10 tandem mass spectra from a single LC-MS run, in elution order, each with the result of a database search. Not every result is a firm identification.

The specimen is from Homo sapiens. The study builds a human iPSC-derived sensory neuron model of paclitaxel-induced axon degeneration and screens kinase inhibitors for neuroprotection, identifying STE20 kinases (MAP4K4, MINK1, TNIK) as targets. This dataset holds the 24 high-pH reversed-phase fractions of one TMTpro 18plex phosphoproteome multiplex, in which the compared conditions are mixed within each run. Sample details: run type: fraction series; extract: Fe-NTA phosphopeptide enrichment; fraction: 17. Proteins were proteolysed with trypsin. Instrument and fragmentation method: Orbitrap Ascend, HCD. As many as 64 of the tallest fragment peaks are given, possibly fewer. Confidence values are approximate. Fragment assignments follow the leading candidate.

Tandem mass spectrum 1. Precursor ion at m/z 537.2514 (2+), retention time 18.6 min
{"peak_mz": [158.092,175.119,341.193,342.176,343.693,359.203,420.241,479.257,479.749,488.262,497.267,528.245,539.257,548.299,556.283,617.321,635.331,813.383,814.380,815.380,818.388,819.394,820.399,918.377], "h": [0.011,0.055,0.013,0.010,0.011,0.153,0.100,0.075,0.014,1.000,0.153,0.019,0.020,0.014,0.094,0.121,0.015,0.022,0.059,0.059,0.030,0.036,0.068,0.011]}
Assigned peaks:
175.119: y1 +R
359.203: y3 +PS
420.241: b1 +(+304.21)-D
548.299: b3 +GA
158.092: y1-NH3
341.193: y3-H2O
342.176: y3-NH3
556.283: y6-H3PO4
617.321: b4-H3PO4
488.262: prec-H3PO4++
528.245: prec-H2O++
Likeliest peptide: (+304.21)-DGAS(+79.97)PSR, probability 95%
Organism: Homo sapiens
Neutral mass: 1072.488 Da
Residues whose order the peaks leave open: G2-A3, P5-S6

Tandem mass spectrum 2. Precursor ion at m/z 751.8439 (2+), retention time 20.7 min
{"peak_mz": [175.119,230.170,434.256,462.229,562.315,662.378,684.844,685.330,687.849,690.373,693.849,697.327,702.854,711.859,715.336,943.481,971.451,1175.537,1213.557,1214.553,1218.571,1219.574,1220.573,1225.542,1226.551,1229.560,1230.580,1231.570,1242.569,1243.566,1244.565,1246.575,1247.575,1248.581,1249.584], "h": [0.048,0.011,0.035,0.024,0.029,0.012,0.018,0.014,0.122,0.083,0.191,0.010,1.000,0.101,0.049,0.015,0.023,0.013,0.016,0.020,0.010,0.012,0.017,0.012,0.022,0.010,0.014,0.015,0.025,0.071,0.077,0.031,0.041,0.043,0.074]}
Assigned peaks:
175.119: y1 +R
462.229: y4 +ASE
434.256: b1 +(+304.21)-E
562.315: b2 +Q
690.373: b3 +Q
715.336: y7-H3PO4
971.451: y9-H3PO4
943.481: b6-H3PO4
1230.580: b9-H3PO4
662.378: a3
702.854: prec-H3PO4++
Likeliest peptide: (+304.21)-EQQPS(+79.97)SASER, probability 50% or (+304.21)-EQQPSS(+79.97)ASER, probability 50%
Positional isomers that this scan does not fully resolve.
Organism: Homo sapiens
Neutral mass: 1501.673 Da

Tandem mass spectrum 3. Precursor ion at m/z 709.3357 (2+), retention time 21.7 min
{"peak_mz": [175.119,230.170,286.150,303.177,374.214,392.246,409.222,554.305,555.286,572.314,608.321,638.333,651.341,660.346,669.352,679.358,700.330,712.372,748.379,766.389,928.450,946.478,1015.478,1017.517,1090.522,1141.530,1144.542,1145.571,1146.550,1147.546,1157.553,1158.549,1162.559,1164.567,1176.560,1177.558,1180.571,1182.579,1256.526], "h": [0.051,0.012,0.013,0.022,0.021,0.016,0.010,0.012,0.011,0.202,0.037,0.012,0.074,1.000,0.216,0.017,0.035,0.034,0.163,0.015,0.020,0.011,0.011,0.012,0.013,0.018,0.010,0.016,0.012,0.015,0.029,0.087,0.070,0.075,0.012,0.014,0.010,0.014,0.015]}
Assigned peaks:
175.119: y1 +R
303.177: y2 +Q
374.214: y3 +A
572.314: y5 +PT
392.246: b1 +(+304.21)-S
608.321: b3 +SE
679.358: b4 +A
286.150: y2-NH3
554.305: y5-H2O
555.286: y5-NH3
712.372: y7-H3PO4
928.450: y9-H3PO4
748.379: b5-H3PO4
946.478: b7-H3PO4
1017.517: b8-H3PO4
1145.571: b9-H3PO4
660.346: prec-H3PO4++
700.330: prec-H2O++
Likeliest peptide: (+304.21)-SSEAS(+79.97)PTAQR, probability 99%
Organism: Homo sapiens
Neutral mass: 1416.657 Da
Residues whose order the peaks leave open: S2-E3, P6-T7

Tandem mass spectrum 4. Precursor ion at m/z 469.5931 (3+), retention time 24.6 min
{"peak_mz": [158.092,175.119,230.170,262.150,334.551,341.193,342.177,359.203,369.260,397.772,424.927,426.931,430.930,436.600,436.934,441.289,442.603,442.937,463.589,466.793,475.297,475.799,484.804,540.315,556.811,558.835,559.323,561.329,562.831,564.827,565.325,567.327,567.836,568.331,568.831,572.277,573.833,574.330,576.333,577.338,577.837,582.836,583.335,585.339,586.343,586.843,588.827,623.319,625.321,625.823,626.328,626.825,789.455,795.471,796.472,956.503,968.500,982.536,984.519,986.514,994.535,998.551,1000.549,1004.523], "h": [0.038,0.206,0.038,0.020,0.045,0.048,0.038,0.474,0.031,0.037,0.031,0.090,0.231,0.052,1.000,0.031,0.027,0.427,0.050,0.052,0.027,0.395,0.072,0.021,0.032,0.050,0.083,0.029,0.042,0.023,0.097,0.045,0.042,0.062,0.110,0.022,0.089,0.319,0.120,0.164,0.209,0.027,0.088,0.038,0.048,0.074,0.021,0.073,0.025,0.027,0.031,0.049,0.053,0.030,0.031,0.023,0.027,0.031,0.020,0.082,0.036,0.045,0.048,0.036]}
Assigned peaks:
175.119: y1 +R
262.150: y2 +S
359.203: y3 +P
369.260: b1++ +(+304.21)-K(+304.21)
397.772: b2++ +G
441.289: b3++ +S
158.092: y1-NH3
341.193: y3-H2O
342.177: y3-NH3
572.277: y6-H3PO4
475.799: b4-H3PO4++
567.836: b6-H3PO4++
436.934: prec-H3PO4+++
463.589: prec-H2O+++
Likeliest peptide: (+304.21)-K(+304.21)GSS(+79.97)PSR, probability 98%
Organism: Homo sapiens
Neutral mass: 1405.757 Da
Residues whose order the peaks leave open: none

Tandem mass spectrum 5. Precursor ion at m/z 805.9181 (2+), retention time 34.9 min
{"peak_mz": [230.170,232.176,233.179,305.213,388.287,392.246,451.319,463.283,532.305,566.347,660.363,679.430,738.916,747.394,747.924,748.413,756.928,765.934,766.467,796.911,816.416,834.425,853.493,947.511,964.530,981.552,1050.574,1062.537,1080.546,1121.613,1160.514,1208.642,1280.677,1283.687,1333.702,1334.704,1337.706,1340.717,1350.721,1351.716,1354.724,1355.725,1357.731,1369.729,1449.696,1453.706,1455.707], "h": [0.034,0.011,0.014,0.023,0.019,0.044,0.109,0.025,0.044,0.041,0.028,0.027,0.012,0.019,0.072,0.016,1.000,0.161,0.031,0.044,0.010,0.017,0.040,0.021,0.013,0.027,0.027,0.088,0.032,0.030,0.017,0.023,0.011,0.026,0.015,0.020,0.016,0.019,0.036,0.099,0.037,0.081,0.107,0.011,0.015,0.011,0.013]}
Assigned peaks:
451.319: y1 +K(+304.21)
566.347: y2 +D
679.430: y3 +L
766.467: y4 +S
853.493: y5 +S
981.552: y6 +Q
392.246: b1 +(+304.21)-S
463.283: b2 +A
1160.514: b8
964.530: y6-NH3
1050.574: y7-H3PO4
1121.613: y8-H3PO4
532.305: b3-H3PO4
660.363: b4-H3PO4
747.394: b5-H3PO4
834.425: b6-H3PO4
947.511: b7-H3PO4
1062.537: b8-H3PO4
756.928: prec-H3PO4++
796.911: prec-H2O++
305.213: intact tag
Likeliest peptide: (+304.21)-SAS(+79.97)QSSLDK(+304.21), probability 99%
Organism: Homo sapiens
Neutral mass: 1609.822 Da
Residues whose order the peaks leave open: none

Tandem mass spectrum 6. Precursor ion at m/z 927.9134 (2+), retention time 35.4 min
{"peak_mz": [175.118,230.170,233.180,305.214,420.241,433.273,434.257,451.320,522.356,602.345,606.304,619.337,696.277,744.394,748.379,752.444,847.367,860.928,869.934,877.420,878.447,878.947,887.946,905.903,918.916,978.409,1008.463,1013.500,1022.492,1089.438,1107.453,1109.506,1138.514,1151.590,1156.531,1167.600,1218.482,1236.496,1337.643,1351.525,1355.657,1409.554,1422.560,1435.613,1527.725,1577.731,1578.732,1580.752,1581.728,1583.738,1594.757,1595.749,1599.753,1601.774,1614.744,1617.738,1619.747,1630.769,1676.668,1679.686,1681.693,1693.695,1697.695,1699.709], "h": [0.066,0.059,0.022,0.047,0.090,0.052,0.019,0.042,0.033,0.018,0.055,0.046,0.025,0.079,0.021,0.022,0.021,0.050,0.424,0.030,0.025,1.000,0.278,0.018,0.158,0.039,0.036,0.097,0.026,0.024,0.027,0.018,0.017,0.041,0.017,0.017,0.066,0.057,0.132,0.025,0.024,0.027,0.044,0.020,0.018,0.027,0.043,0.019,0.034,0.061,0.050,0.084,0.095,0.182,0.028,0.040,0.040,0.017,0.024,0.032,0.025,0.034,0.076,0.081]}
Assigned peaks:
175.118: y1 +R
847.367: y7
978.409: y8 +M
1107.453: y9 +E
1236.496: y10 +E
1351.525: y11 +D
1422.560: y12 +A
433.273: b1 +(+304.21)-Q
619.337: b3 +AD
748.379: b4 +E
877.420: b5 +E
1008.463: b6 +M
1109.506: b7 +T
1409.554: b9 +GY(+79.97)
1089.438: y9-H2O
1218.482: y10-H2O
918.916: prec-H2O++
305.214: intact tag
Likeliest peptide: (+304.21)-QADEEMTGY(+79.97)VATR, probability 99%
Organism: Homo sapiens
Neutral mass: 1853.812 Da
Residues whose order the peaks leave open: G8-Y9, V10-T12

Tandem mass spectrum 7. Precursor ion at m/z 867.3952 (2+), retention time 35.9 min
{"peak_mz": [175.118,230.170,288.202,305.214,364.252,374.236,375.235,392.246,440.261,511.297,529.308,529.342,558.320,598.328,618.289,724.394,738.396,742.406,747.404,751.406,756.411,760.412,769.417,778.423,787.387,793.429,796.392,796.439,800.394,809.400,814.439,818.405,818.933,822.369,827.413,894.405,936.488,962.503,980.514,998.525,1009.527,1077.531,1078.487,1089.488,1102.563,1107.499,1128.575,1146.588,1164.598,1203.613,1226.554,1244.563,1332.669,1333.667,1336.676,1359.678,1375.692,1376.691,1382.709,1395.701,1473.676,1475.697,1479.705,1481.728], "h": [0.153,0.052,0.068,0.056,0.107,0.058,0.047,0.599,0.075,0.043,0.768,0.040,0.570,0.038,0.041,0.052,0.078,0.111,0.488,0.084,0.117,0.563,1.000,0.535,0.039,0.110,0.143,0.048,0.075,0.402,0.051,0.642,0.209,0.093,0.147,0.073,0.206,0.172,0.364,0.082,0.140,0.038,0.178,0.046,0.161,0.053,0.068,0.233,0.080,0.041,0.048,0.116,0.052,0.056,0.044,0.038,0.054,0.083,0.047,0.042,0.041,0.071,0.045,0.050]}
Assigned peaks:
175.118: y1 +R
288.202: y2 +L
375.235: y3 +S
529.308: y5 +PG
894.405: y8 +PTS(+79.97)
1078.487: y10 +PS
392.246: b1 +(+304.21)-S
511.297: y5-H2O
598.328: y6-H3PO4
980.514: y10-H3PO4
1244.563: y12-H3PO4
558.320: b3-H3PO4
742.406: b5-H3PO4
822.369: b5-H2O
1107.499: b8-H3PO4
364.252: a1
818.405: prec-H3PO4++
305.214: intact tag
Likeliest peptide: (+304.21)-SPS(+79.97)PSPTS(+79.97)PGSLR, probability 95%
Organism: Homo sapiens
Neutral mass: 1732.776 Da
Residues whose order the peaks leave open: P2-S3, P4-S5, P6-S8, P9-G10

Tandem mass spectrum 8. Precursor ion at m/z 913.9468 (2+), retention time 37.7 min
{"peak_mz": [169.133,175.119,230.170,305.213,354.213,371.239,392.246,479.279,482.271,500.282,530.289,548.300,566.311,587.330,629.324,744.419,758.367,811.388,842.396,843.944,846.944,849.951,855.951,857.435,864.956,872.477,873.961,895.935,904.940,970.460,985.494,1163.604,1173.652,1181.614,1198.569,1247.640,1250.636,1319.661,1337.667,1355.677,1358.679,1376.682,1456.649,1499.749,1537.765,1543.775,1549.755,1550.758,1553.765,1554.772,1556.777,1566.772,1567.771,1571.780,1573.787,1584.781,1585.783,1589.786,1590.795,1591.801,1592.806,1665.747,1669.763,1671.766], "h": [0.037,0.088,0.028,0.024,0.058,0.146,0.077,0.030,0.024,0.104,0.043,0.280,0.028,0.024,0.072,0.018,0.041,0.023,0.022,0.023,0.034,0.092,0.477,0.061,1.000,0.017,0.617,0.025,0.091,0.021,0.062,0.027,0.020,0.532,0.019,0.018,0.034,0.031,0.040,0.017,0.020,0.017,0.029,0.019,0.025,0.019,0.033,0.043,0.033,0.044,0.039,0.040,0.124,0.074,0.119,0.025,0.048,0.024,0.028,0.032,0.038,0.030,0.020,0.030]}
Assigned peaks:
175.119: y1 +R
371.239: y3 +PV
500.282: y4 +E
629.324: y5 +E
758.367: y6 +E
857.435: y7 +V
985.494: y8 +Q
1181.614: y10 +PV
392.246: b1 +(+304.21)-S
479.279: b2 +S
842.396: b5 +S(+79.97)PV
970.460: b6 +Q
1198.569: b8 +VE
1456.649: b10 +EE
354.213: y3-NH3
482.271: y4-H2O
1163.604: y10-H2O
1250.636: y11-H3PO4
1337.667: y12-H3PO4
548.300: b3-H3PO4
744.419: b5-H3PO4
872.477: b6-H3PO4
1358.679: b10-H3PO4
864.956: prec-H3PO4++
904.940: prec-H2O++
305.213: intact tag
Likeliest peptide: (+304.21)-SSS(+79.97)PVQVEEEPVR, probability 99%
Organism: Homo sapiens
Neutral mass: 1825.879 Da
Residues whose order the peaks leave open: P4-V5, P11-V12

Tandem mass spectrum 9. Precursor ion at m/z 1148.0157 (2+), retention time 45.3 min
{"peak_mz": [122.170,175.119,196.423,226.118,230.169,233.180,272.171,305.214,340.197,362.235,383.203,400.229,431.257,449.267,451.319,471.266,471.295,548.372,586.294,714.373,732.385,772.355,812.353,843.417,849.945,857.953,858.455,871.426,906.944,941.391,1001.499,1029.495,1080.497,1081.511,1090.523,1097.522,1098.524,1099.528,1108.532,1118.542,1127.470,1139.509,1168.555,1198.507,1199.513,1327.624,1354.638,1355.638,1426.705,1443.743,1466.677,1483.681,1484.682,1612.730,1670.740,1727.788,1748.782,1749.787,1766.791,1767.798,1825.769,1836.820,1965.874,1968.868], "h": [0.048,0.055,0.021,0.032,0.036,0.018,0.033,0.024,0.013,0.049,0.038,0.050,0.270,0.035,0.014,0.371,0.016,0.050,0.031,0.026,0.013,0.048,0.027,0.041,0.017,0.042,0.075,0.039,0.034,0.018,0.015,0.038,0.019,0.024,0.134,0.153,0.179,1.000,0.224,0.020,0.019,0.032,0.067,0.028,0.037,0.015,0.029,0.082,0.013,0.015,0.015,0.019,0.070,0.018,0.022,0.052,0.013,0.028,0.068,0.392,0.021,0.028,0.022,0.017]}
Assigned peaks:
175.119: y1 +R
400.229: y3 +PQ
471.266: y4 +A
586.294: y5 +D
772.355: y7 +GE
871.426: y8 +V
1097.522: y10 +PE
1168.555: y11 +A
1354.638: y12 +W
1483.681: y13 +E
1612.730: y14 +E
1766.791: y16 +PG
362.235: b1 +(+304.21)-G
812.353: b5
941.391: b6 +E
1127.470: b7 +W
1198.507: b8 +A
383.203: y3-NH3
1080.497: y10-NH3
1748.782: y16-H2O
431.257: b2-H3PO4
714.373: b5-H3PO4
843.417: b6-H3PO4
1029.495: b7-H3PO4
1139.509: prec-NH3++
305.214: intact tag
1098.524: y10 isotope
1199.513: b8 isotope
Likeliest peptide: (+304.21)-GS(+79.97)PGEEWAPEVGEDAPQR, probability 99%
Organism: Homo sapiens
Neutral mass: 2294.017 Da
Residues whose order the peaks leave open: P3-G4, P9-E10, G12-E13, P16-Q17

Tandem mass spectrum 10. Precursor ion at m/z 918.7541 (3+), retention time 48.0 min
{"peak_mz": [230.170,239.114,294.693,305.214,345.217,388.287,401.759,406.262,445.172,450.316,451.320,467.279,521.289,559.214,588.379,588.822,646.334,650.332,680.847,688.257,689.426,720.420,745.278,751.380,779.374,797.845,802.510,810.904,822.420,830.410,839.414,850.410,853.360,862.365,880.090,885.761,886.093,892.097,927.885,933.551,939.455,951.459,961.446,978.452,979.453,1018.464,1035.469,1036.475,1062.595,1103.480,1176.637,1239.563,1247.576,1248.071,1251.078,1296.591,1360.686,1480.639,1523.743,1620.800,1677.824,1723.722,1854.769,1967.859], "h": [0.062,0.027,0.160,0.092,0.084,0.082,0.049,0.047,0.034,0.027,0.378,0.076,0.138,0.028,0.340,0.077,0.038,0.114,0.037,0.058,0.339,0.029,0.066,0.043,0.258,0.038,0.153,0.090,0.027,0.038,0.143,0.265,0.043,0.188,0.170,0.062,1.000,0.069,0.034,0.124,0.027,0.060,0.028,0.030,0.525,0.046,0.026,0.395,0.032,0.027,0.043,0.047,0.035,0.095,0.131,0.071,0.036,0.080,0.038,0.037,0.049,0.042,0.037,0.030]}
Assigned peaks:
451.320: y1 +K(+304.21)
588.379: y2 +H
294.693: y2++
689.426: y3 +T
345.217: y3++
802.510: y4 +L
401.759: y4++
933.551: y5 +M
467.279: y5++
1062.595: y6 +E
1176.637: y7 +N
588.822: y7++
646.334: y8++ +D
406.262: b1 +(+304.21)-T
521.289: b2 +D
650.332: b3 +E
779.374: b4 +E
850.410: b5 +A
979.453: b6 +E
1036.475: b7 +G
1296.591: b9 +PY
1360.686: y9-H3PO4
680.847: y9-H3PO4++
1523.743: y10-H3PO4
1620.800: y11-H3PO4
810.904: y11-H3PO4++
1677.824: y12-H3PO4
839.414: y12-H3PO4++
939.455: y14-H3PO4++
961.446: b6-H2O
1018.464: b7-H2O
1480.639: b11-H3PO4
1723.722: b13-H3PO4
1854.769: b14-H3PO4
1967.859: b15-H3PO4
1103.480: b17-H3PO4++
751.380: a4
822.420: a5
951.459: a6
886.093: prec-H3PO4+++
239.114: TH internal
305.214: intact tag
Likeliest peptide: (+304.21)-TDEEAEGPYS(+79.97)DNEMLTHK(+304.21), probability 99%
Organism: Homo sapiens
Neutral mass: 2753.240 Da
Residues whose order the peaks leave open: P8-Y9